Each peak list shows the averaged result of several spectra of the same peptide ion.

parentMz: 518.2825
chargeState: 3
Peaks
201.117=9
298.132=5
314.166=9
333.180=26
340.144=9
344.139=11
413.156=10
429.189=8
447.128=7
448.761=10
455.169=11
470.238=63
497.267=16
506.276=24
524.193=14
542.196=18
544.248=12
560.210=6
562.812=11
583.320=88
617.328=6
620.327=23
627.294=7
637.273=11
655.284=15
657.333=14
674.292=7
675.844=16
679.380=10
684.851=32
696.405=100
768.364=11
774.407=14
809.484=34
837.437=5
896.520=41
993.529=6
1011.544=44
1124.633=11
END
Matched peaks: y3 (333.180), y4 (470.238), y5 (583.320), y6 (696.405), y7 (809.484), y8 (896.520), y8(2+) (448.761), y9 (1011.544), y9(2+) (506.276), y10 (1124.633), y10(2+) (562.812), y11(2+) (620.327), y12(2+) (684.851), b3 (314.166), b4 (429.189), y6-17 (679.380), y9-18 (993.529), y9-18(2+) (497.267), y12-18(2+) (675.844), int(SL) (201.117), int(DLD) (344.139)
Putative peptide: ALEDLDSLLLHASR
Estimated confidence: secure, 99%
Modifications: none | Molecular formula: C67H113N19O23 | Explained intensity: 77% | Cleavages seen: 10 of 13

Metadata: The specimen is from Zea mays. MS2 fragmentation method: CID.